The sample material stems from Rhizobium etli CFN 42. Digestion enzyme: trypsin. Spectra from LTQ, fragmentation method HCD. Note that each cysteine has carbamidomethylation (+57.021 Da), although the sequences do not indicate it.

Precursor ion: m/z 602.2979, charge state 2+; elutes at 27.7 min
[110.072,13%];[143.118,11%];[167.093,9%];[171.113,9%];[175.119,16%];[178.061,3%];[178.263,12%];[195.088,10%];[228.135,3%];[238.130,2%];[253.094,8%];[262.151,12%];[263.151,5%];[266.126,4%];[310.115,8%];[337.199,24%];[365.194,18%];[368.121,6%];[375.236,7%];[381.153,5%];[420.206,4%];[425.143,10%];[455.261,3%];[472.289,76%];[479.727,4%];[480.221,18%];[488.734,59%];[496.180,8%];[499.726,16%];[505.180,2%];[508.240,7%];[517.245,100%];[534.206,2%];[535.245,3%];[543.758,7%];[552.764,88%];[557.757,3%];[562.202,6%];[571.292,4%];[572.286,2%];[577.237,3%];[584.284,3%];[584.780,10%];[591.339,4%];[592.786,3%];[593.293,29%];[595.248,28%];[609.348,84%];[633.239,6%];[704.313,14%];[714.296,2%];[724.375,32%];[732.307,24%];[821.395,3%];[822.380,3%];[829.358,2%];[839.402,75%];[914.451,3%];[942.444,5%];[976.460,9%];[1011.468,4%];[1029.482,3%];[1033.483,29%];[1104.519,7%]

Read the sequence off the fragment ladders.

A precursor at m/z 602.2979 with charge 2+ means a neutral mass of 1202.581 Da.

From a start of water plus a proton (19.018), the y ions read from the C-terminal end:
y1 175.119: +156.101 = R
y2 262.151: +87.032 = S
y3 375.236: +113.085 = L/I
y4 472.289: +97.053 = P
y5 609.348: +137.059 = H
y6 724.375: +115.027 = D
y7 839.402: +115.027 = D
y8 976.460: +137.058 = H
y9 1033.483: +57.023 = G
y10 1104.519: +71.036 = A
The whole peptide (MH+) lies 99.07 above the last y ion, matching V

b ladder from the N-terminus, baseline proton = 1.007:
b2 171.113: +170.106 = a gap that may be A + V, or G + L/I (this step gives no order)
b3 228.135: +57.022 = G
b4 365.194: +137.059 = H
b5 480.221: +115.027 = D
b6 595.248: +115.027 = D
b7 732.307: +137.059 = H
b8 829.358: +97.051 = P
b9 942.444: +113.086 = L/I
b10 1029.482: +87.038 = S
How far from the last b ion to MH+ minus water? 156.10 = R

The assignment is VAGHDDHPLSR, and calculation gives its mass as 1202.579 Da. The steps do not tell L from I, so the letters chosen there are not shown by the ladders.

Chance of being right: 99%
Identified fragments:
m/z 110.07: H immonium
m/z 143.12: a2+
m/z 167.09: internal GH-CO
m/z 171.11: b2+
m/z 175.12: y1+
m/z 195.09: internal GH
m/z 228.14: b3+
m/z 253.09: internal HD
m/z 262.15: y2+
m/z 266.13: internal AGH
m/z 310.12: internal GHD
m/z 337.20: a4+
m/z 365.19: b4+
m/z 368.12: internal HDD
m/z 375.24: y3+
m/z 381.15: internal AGHD
m/z 420.21: y7++
m/z 425.14: internal GHDD
m/z 455.26: y4-NH3+
m/z 472.29: y4+
m/z 479.73: y8-H2O++
m/z 480.22: b5+
m/z 488.73: y8++
m/z 505.18: internal HDDH
m/z 508.24: y9-H2O++
m/z 517.25: y9++
m/z 543.76: y10-H2O++
m/z 552.76: y10++
m/z 577.24: b6-H2O+
m/z 591.34: y5-H2O+
m/z 593.29: precursor-H2O++
m/z 595.25: b6+
m/z 609.35: y5+
m/z 704.31: a7+
m/z 714.30: b7-H2O+
m/z 724.38: y6+
m/z 732.31: b7+
m/z 821.40: y7-H2O+
m/z 822.38: y7-NH3+
m/z 829.36: b8+
m/z 839.40: y7+
m/z 914.45: a9+
m/z 942.44: b9+
m/z 976.46: y8+
m/z 1011.47: b10-H2O+
m/z 1029.48: b10+
m/z 1033.48: y9+
m/z 1104.52: y10+